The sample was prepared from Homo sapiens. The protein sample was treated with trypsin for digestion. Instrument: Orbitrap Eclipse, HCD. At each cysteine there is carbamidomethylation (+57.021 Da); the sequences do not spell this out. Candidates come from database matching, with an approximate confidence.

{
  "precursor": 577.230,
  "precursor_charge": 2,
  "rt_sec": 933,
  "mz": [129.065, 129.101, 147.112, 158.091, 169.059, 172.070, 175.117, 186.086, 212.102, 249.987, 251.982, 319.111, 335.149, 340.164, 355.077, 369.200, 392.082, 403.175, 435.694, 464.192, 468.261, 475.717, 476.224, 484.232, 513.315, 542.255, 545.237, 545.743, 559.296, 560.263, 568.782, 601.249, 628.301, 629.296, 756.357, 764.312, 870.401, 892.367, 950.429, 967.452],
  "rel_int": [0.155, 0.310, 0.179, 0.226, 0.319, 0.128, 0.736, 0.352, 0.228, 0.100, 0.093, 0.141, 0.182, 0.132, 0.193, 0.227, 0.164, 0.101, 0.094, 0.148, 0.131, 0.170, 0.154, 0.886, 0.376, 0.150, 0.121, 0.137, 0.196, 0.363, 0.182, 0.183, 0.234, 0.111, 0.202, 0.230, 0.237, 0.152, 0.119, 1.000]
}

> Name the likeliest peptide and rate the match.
{"NM[Oxidation]QYHECR": "99%"}

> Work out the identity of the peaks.
175.117 = y1, 764.312 = y5, 158.091 = y1-NH3, 601.249 = y4, 335.149 = y2, 892.367 = y6, 464.192 = y3

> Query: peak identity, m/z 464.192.
At m/z 464.192: y3, corresponding to the last 3 residues (ECR), charge 1+.